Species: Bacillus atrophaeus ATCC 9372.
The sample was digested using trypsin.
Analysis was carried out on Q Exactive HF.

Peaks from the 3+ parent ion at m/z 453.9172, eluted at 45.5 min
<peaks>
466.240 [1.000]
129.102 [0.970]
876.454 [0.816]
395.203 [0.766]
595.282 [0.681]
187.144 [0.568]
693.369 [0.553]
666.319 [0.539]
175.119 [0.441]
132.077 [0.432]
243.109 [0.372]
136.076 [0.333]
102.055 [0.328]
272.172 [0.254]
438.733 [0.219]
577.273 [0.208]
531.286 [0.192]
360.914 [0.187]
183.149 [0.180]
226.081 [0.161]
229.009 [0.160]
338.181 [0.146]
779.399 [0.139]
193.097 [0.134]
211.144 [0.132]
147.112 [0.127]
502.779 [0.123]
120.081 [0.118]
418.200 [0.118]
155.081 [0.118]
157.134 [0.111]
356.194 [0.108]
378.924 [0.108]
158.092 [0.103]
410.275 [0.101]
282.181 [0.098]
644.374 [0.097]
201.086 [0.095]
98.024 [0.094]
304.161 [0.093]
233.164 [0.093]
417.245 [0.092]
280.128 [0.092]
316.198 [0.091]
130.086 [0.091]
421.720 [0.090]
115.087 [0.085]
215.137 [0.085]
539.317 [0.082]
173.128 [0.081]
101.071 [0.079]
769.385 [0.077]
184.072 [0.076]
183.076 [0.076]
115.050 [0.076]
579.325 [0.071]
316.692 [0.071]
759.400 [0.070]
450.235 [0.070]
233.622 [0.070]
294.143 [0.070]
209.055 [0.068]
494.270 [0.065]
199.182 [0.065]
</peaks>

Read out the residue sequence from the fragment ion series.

With m/z 453.9172 and charge 3+, the precursor has a neutral mass of 1358.730 Da.

The y ions, taken from the C-terminus, build up from water plus a proton (19.018):
y1 175.119: +156.101 = R
y2 338.181: +163.062 = Y
y3 395.203: +57.022 = G
y4 466.240: +71.037 = A
y5 595.282: +129.042 = E
y6 666.319: +71.037 = A
y7 779.399: +113.080 = L/I
y8 876.454: +97.055 = P
The whole peptide (MH+) lies 483.28 above the last y ion, matching an unassigned stretch

From a start of one proton (1.007), the b ions read from the N-terminal end:
b2 243.109: +242.102 = possibly N + Q (order not shown)
b3 356.194: +113.085 = L/I

Across the two ladders, b 356.194 to the complement of y 876.454: 128.10 = K

So far the sequence reads [242.102 Da]LKPLAEAGYR, with masses in place of the unread parts. Read L as L or I.

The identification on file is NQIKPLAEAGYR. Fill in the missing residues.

The gap of 242.102 is NQ, calculated 242.102.
Whole peptide: calculated 1358.731 Da, measured 1358.730.

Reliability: almost certain, 99%
Peak labels: 101.07 (imm. Q), 102.06 (imm. E), 136.08 (imm. Y), 158.09 (y1-NH3), 175.12 (y1), 183.08 (internal AE-H2O), 183.15 (internal PL-CO), 201.09 (internal AE), 211.14 (internal PL), 226.08 (b2-NH3), 233.62 (y4 2+), 243.11 (b2), 282.18 (internal PLA), 338.18 (y2), 356.19 (b3), 395.20 (y3), 410.28 (internal KPLA), 438.73 (y8 2+), 466.24 (y4), 494.27 (y9-NH3 2+), 502.78 (y9 2+), 577.27 (y5-H2O), 595.28 (y5), 666.32 (y6), 779.40 (y7), 876.45 (y8)